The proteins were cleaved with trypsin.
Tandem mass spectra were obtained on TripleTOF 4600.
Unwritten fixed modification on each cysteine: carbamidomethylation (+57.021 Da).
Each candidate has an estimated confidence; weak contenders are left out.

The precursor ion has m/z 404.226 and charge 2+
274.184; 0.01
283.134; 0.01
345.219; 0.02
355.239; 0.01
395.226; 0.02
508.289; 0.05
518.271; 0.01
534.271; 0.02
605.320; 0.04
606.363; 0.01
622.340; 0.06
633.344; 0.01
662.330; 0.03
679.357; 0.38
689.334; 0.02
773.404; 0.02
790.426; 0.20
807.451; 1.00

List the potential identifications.
KGNYAVR
ID confidence: high, 99%
Close rivals: none

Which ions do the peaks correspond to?
274.184 -> y2, 345.219 -> y3, 395.226 -> p-H2O(2+), 508.289 -> y4, 534.271 -> b5, 605.320 -> y5-NH3, 622.340 -> y5, 633.344 -> b6, 662.330 -> y6-NH3, 679.357 -> y6, 807.451 -> p

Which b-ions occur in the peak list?
b5 and b6.